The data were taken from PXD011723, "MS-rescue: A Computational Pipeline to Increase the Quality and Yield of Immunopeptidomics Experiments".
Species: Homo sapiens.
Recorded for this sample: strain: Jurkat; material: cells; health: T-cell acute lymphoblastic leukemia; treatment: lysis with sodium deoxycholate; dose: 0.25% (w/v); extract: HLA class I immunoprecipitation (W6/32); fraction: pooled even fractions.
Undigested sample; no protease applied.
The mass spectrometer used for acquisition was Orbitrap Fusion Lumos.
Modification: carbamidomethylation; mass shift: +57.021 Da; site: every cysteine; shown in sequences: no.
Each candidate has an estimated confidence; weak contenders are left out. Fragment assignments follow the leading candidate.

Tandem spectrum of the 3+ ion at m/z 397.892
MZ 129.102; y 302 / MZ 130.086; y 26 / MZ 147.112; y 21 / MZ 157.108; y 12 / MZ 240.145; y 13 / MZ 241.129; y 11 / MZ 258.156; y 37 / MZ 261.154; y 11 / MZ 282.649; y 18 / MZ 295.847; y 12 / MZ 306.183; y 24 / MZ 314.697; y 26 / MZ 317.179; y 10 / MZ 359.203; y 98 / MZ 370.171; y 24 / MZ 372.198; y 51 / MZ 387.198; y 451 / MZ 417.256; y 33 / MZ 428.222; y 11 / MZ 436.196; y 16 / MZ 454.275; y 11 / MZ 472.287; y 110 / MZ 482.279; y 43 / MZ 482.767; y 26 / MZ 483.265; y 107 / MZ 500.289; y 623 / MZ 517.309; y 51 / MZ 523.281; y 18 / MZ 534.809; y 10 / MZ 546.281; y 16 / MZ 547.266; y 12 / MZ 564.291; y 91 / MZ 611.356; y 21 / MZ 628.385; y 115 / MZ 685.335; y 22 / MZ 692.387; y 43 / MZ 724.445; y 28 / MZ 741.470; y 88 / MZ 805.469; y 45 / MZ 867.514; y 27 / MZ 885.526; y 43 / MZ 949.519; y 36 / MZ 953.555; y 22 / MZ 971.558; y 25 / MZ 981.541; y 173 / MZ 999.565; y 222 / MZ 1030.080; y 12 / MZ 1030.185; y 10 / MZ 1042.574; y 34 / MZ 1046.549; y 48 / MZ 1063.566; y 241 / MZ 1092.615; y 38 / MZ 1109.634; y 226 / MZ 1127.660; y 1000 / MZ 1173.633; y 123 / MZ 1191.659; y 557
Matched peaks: y1 +K 147.112, y2 +N 261.154, y3 +R 417.256, y4 +M(ox) 564.291, y4++ 282.649, y5 +K 692.387, y6 +L 805.469, b2 +RT 258.156, b3 +E 387.198, b8++ 523.281, y1-H2O 129.102, y1-NH3 130.086, y4-H2O 546.281, y4-NH3 547.266, y5-CH4SO 628.385, y6-CH4SO 741.470, y8-CH4SO 971.558, b2-H2O 240.145, b2-NH3 241.129, b3-NH3 370.171, b5-NH3 611.356, b7-CH4SO 867.514, a3 359.203, precursor 1191.659
Possible identities: {"RTELKM(ox)RNK": "99%"}
Modifications: oxidation on M6
Theoretical neutral mass: 1190.6554 Da
Bond coverage: 7 of 8
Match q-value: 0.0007
Protein: Kinesin-associated protein 3 (KIFAP3, Q92845)
Residues: 294-302
Measured neutral mass: 1190.654 Da